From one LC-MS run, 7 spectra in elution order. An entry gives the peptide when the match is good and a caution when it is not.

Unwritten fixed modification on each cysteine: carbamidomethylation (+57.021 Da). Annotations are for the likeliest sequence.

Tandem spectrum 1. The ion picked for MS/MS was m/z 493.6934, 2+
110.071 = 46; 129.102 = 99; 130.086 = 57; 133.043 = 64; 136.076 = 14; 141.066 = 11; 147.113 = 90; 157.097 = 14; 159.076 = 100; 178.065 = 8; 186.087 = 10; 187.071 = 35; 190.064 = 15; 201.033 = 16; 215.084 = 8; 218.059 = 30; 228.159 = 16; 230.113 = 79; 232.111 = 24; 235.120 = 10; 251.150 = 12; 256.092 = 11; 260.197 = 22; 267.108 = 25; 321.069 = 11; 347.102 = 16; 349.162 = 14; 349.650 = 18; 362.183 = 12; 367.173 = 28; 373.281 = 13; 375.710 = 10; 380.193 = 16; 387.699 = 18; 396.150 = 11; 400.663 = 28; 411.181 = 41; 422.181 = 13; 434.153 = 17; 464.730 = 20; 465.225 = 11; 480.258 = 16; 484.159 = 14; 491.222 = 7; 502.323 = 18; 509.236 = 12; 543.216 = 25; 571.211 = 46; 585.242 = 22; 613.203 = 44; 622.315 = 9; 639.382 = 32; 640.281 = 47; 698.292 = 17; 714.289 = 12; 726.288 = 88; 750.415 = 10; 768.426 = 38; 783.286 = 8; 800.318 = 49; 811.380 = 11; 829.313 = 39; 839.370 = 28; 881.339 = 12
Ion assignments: none made
Candidates: no reliable match

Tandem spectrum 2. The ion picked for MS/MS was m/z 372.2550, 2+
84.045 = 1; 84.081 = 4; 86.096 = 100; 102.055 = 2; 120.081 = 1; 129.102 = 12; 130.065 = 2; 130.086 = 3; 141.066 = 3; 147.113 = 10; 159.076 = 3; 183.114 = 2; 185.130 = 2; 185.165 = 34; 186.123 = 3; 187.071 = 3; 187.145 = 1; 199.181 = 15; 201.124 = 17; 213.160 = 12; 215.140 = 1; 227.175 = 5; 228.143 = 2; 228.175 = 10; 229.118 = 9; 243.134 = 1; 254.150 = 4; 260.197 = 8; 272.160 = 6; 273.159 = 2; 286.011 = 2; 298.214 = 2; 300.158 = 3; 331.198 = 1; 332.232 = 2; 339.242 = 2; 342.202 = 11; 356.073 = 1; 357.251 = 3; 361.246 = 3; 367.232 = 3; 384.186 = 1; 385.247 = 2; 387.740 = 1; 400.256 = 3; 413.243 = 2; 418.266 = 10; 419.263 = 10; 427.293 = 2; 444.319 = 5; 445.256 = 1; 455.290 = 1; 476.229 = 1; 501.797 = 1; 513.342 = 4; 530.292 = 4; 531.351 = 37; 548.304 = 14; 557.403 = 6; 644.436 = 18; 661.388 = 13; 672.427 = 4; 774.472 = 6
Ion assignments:
ion	m/z
y1	147.113
y2	260.197
y3	361.246
y4	418.266
y5	531.351
y6	644.436
b2	213.160
y1-H2O	129.102
y1-NH3	130.086
y4-H2O	400.256
y4-NH3(2+)	201.124
y5-H2O	513.342
a2	185.165
int GT-H2O	141.066
int GT	159.076
int TL-CO	187.145
int TL	215.140
int LGT-H2O	254.150
int LGT	272.160
int LLGT	385.247
Imm-K-NH3	84.081
Imm-L/I	86.096
Candidates:
1. VLLGTLK (confidence 95%)
Explained intensity: 64%; Backbone bonds with an ion: 6 of 6; Order taken from the database: none
Likely interfering peptide: ILDLIESGKK (3+, m/z 372.56): b2 227.175, y3 332.232, b3 342.202, y4 419.263, b4 455.290, y5 548.304, y6 661.388, y7 774.472

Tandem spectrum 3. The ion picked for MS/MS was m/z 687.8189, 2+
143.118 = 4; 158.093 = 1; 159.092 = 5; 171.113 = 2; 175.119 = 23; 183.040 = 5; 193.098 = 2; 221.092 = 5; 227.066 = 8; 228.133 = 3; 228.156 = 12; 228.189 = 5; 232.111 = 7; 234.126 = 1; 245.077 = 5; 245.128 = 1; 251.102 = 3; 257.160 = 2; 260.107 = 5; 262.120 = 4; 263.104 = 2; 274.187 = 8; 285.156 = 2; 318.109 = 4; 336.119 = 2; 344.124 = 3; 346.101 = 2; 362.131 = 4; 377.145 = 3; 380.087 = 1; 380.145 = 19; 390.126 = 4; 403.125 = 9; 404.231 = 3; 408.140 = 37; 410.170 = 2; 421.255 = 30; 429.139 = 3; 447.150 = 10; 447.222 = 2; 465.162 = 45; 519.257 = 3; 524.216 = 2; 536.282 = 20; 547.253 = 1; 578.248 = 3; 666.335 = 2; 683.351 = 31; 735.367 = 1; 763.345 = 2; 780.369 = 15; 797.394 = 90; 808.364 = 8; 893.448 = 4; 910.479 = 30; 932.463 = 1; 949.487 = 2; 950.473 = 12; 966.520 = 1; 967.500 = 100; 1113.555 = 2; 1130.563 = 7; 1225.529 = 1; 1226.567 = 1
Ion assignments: none made
Candidates: not identified

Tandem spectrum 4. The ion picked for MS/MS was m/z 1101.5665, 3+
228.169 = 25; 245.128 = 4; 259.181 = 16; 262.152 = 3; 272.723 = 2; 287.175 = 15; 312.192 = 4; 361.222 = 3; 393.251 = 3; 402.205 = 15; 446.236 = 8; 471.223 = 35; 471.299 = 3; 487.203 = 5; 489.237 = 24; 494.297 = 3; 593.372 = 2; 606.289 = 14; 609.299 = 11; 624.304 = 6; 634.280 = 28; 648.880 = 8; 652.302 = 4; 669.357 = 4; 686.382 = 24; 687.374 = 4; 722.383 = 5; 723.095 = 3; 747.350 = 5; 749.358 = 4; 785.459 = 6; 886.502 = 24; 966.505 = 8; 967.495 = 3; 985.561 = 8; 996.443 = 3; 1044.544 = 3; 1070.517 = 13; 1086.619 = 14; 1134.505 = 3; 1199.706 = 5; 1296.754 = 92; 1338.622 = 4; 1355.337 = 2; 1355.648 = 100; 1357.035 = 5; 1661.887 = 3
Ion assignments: none made
Candidates: none found

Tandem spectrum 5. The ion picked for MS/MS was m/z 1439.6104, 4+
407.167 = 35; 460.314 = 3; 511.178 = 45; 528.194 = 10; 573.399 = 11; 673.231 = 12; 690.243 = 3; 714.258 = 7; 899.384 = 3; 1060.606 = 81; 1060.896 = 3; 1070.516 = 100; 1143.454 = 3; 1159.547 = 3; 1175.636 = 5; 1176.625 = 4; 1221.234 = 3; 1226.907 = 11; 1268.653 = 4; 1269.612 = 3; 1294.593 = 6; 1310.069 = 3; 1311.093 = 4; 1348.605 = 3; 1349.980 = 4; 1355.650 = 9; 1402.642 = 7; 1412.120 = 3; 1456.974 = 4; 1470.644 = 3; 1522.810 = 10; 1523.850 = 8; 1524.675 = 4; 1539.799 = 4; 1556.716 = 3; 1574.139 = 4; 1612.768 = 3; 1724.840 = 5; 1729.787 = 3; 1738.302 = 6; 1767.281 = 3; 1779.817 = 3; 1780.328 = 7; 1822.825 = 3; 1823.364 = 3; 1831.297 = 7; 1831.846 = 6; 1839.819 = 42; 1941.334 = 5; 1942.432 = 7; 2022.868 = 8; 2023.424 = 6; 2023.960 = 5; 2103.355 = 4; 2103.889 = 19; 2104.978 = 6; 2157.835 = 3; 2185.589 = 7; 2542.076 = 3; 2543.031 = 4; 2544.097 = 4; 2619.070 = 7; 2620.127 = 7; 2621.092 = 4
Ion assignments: none made
Candidates: not identified

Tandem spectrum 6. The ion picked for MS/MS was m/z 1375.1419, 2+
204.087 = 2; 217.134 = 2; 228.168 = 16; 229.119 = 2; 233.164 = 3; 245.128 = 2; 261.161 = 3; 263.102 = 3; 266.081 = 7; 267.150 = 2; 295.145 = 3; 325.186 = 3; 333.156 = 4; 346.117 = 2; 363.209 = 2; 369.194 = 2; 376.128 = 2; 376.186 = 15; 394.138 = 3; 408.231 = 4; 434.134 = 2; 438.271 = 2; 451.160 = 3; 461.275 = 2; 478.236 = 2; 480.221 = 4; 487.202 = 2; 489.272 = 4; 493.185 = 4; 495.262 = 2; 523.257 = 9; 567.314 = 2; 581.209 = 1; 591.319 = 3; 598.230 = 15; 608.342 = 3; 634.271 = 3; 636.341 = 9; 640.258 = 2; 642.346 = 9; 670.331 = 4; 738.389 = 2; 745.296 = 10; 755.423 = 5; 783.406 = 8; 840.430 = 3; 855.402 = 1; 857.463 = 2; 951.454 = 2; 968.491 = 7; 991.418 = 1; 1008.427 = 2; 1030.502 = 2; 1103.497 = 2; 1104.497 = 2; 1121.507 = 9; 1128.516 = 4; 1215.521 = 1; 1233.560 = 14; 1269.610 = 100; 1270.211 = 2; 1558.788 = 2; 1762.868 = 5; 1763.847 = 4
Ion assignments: none made
Candidates: no peptide assigned

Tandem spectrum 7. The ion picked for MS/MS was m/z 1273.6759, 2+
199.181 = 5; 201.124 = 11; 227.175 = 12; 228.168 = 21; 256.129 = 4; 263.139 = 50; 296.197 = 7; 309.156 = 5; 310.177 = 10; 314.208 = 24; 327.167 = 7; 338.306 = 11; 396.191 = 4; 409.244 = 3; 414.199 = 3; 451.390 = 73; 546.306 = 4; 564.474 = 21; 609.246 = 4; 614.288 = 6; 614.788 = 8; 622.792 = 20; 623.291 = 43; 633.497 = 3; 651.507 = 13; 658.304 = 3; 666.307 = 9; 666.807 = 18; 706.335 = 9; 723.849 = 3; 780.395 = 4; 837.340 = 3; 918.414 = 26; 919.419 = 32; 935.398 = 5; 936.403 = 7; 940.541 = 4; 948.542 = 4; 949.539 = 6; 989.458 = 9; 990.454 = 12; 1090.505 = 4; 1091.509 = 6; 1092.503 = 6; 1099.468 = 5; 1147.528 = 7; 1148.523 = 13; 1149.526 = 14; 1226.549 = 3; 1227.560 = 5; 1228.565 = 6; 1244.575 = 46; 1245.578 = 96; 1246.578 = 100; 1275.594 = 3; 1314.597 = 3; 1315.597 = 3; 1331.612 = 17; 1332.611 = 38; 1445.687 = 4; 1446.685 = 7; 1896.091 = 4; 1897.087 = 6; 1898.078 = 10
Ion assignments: none made
Candidates: none found

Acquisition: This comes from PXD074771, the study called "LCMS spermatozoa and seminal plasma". The sample derives from Equus caballus. The sample: material: seminal plasma. Peptides were produced with trypsin as the protease. Fragmentation by HCD; spectra measured on Q Exactive HF.